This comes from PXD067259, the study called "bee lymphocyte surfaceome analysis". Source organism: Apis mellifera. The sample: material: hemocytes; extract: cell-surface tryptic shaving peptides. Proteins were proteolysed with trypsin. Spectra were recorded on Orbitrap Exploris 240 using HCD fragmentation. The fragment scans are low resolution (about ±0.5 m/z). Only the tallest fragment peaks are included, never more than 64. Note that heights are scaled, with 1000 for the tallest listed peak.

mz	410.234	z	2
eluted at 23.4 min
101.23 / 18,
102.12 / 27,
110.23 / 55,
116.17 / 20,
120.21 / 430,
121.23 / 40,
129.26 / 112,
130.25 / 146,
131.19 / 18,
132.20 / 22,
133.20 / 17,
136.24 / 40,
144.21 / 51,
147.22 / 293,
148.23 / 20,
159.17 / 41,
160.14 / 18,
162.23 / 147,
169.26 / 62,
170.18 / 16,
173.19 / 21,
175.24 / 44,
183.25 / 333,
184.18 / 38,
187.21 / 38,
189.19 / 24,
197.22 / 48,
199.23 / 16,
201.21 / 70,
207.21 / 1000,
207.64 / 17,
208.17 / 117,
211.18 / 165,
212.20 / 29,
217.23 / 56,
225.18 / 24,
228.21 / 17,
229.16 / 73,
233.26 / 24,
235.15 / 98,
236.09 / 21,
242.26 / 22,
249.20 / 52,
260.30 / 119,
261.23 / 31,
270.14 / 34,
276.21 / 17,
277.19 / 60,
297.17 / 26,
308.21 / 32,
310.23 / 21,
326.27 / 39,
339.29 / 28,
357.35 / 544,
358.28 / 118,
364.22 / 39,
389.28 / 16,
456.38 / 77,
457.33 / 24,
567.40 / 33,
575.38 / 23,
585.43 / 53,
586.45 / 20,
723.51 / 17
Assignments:
mz,ion
120.21,imm(F)
129.26,y1-H2O
130.25,y1-NH3
147.22,y1
207.21,a2
217.23,b2-H2O
235.15,b2
242.26,y2-H2O
260.30,y2
339.29,y3-H2O
357.35,y3
358.28,y3 M+1
364.22,b3
456.38,y4
457.33,y4 M+1
567.40,y5-H2O
585.43,y5
586.45,y5 M+1
Top candidate: SFEVPIK (98%)
Calculated monoisotopic mass: 818.4538 Da; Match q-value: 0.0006; Source protein: Minor histocompatibility antigen H13 (409870, A0A7M7H0N1); Location: 238-244; Residues whose order the peaks leave open: S1-F2